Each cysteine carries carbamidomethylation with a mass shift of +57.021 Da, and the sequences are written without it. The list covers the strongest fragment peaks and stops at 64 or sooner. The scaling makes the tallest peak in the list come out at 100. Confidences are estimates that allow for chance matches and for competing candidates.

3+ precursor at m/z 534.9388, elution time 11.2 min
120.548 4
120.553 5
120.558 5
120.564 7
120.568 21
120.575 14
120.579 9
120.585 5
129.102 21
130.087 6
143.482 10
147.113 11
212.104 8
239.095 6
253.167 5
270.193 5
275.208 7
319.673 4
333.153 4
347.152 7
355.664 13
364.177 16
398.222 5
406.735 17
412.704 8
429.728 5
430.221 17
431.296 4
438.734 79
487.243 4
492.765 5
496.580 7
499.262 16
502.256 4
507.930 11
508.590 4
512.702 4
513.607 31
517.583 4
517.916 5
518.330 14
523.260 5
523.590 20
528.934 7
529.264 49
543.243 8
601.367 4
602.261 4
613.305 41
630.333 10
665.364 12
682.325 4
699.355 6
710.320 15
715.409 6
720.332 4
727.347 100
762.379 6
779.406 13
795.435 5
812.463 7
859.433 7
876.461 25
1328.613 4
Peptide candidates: {"IRNDNNPNM[Oxidation]SGVKK": "very high"}
Chemical formula: C64H111N23O23S
Calculated monoisotopic mass: 1601.7944 Da
Error: +0.1 ppm
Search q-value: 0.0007
Organism: Caenorhabditis elegans
Precursor neutral mass: 1601.795 Da
Order not fixed by the main ion series: I1-R2, N3-D4, G11-V12
Matched peaks:
- 147.113: y1+
- 275.208: y2+
- 431.296: y4+
- 518.330: y5+
- 665.364: y6+
- 779.406: y7+
- 876.461: y8+
- 438.734: y8++
- 270.193: b2+
- 499.262: b4+
- 613.305: b5+
- 727.347: b6+
- 364.177: b6++
- 412.704: b7++
- 543.243: b9++
- 129.102: y1-H2O+
- 130.087: y1-NH3+
- 601.367: y6-CH4SO+
- 715.409: y7-CH4SO+
- 762.379: y7-NH3+
- 812.463: y8-CH4SO+
- 859.433: y8-NH3+
- 406.735: y8-CH4SO++
- 429.728: y8-H2O++
- 430.221: y8-NH3++
- 487.243: y9-NH3++
- 253.167: b2-NH3+
- 710.320: b6-NH3+
- 355.664: b6-NH3++
- 720.332: b13-NH3++
- 699.355: a6+
- 513.607: p-CH4SO+++
- 528.934: p-H2O+++
- 529.264: p-NH3+++
- 212.104: internal NP
- 602.261: internal PNM[Oxidation]SGV

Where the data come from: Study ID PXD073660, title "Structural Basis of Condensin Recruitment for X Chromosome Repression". Taxon: Caenorhabditis elegans. The digesting enzyme was trypsin. Spectra from Orbitrap Ascend.